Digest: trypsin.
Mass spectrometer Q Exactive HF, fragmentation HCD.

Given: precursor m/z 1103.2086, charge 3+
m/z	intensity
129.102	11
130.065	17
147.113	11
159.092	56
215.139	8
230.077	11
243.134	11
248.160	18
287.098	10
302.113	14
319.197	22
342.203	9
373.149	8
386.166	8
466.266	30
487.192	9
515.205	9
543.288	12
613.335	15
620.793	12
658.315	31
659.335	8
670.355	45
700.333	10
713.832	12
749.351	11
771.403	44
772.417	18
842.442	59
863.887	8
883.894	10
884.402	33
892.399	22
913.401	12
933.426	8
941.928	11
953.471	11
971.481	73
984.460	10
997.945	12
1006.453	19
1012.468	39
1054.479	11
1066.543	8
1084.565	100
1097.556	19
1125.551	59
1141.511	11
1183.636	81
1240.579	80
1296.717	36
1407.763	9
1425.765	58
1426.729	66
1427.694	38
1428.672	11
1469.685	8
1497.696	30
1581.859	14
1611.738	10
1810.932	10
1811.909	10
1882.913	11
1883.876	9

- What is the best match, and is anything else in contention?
  - VSAERDPEQIDWANDGVEIVLEATGFFATK [confident, 99%]

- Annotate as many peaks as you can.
  1084.565: y10+
1183.636: y11+
1240.579: b11+
971.481: y9+
842.442: y8+
1125.551: b10+
1425.765: y13+
159.092: immonium W
670.355: y6+
771.403: y7+
1012.468: b9+
1296.717: y12+
658.315: b6+
1497.696: b13+
466.266: y4+
319.197: y3+
892.399: b16++
1097.556: a10+
1006.453: b18++
248.160: y2+
613.335: y5+
302.113: internal DW
1581.859: y15+
620.793: b11++
543.288: b5+
713.832: b12++
997.945: b18-NH3++
1054.479: b19-NH3++
749.351: b13++
953.471: y9-H2O+
230.077: internal ND
147.113: y1+
941.928: b17++
129.102: y1-H2O+
243.134: internal EI
287.098: internal NDG
1810.932: y17+
1611.738: b14+
342.203: internal VEI
487.192: internal DWAN
1407.763: y13-H2O+
386.166: internal NDGV
863.887: b15++
215.139: internal EI-CO
933.426: b17-NH3++
373.149: internal DWA

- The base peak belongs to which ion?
  m/z 1084.565 represents y10+, namely the last 10 residues (LEATGFFATK), charge 1+.

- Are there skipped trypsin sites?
  1 missed, following R5.

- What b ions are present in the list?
  b5, b6, b9, b10, b11, b12, b13, b14, b15, b16, b17 and b18.